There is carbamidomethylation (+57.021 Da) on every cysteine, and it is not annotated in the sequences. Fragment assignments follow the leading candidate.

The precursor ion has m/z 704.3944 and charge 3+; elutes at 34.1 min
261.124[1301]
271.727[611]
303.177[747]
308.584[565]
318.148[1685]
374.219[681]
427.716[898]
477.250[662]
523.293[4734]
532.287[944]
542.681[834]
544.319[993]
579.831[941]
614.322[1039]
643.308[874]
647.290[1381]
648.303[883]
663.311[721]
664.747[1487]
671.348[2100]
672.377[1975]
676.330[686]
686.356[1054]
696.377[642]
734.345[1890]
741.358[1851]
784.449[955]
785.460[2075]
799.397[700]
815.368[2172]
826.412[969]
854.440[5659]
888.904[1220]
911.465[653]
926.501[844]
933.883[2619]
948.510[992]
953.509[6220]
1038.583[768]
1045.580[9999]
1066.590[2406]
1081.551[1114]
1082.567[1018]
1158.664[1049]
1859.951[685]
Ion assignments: internal PY 261.124, y(2) 303.177, b(8)^2+ 427.716, b(9)^2+ 477.250, y(8)^2+ 523.293, y(4) 544.319, y(9)^2+ 579.831, y(5) 672.377, b(7) 741.358, y(6) 785.460, b(8) 854.440, y(7) 948.510, b(9) 953.509, y(8) 1045.580, b(10) 1066.590, y(9) 1158.664
Match: TRVDPDGLVLPYLQQLQR - 99%
PTMs: none; Molecular formula: C94H155N27O28; Share of listed intensity explained: 57%; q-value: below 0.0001; Precursor neutral mass: 2110.161 Da; Residues whose order the peaks leave open: T1-G7, Q15-L16, Q17-R18

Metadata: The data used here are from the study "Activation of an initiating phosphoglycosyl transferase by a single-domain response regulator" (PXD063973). The sample derives from Myxococcus xanthus DK 1622. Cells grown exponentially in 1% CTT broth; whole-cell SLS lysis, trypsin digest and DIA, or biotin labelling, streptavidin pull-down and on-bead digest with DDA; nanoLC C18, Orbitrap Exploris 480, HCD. Sample details: strain: DK1622 background; material: cells. The digesting enzyme was trypsin. Measured on Orbitrap Exploris 480 (HCD).